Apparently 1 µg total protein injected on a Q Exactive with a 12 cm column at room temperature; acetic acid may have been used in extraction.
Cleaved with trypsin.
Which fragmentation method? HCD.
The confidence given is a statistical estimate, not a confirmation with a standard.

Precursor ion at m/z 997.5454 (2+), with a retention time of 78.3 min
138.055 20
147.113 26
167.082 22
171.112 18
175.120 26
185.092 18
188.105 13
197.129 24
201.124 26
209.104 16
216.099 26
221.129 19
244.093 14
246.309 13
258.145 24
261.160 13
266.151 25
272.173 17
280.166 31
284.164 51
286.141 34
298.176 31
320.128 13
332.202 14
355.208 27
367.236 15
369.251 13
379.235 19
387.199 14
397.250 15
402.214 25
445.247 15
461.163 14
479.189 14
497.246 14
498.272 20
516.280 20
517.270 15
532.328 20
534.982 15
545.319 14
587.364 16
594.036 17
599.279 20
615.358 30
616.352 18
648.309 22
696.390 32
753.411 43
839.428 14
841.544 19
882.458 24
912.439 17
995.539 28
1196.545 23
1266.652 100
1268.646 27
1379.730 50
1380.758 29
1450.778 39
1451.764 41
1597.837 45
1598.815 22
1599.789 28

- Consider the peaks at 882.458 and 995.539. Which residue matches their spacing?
  Gap of 113.081 observed, consistent with residue mass 113.084 for leucine or isoleucine (L/I).

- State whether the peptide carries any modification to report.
  No, there is none to report.

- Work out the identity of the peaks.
  * 147.113 = y1 +K
* 355.208 = y3 +AH
* 696.390 = y6 +PML
* 753.411 = y7 +G
* 882.458 = y8 +E
* 995.539 = y9 +I
* 498.272 = y9++
* 1266.652 = y12 +GDV
* 1379.730 = y13 +I
* 1450.778 = y14 +A
* 1597.837 = y15 +F
* 197.129 = b2 +VP
* 284.164 = b3 +S
* 397.250 = b4 +I
* 615.358 = b6 +FA
* 266.151 = b3-H2O
* 379.235 = b4-H2O
* 369.251 = a4
* 280.166 = internal PSI-H2O
* 286.141 = internal IGD
* 298.176 = internal PSI
* 445.247 = internal PSIF
* 516.280 = internal PSIFA

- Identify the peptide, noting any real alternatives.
  VPSIFAIGDVIEGPMLAHK
Conf.: confident, 99%

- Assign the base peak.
  m/z 1266.652 is due to y12, that is, the last 12 residues (GDVIEGPMLAHK), charge 1+.

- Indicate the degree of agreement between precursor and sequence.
  A theoretical m/z of 997.5426 puts the error at +2.8 ppm.

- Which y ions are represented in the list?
  y1, y3, y6, y7, y8, y9, y12, y13, y14 and y15.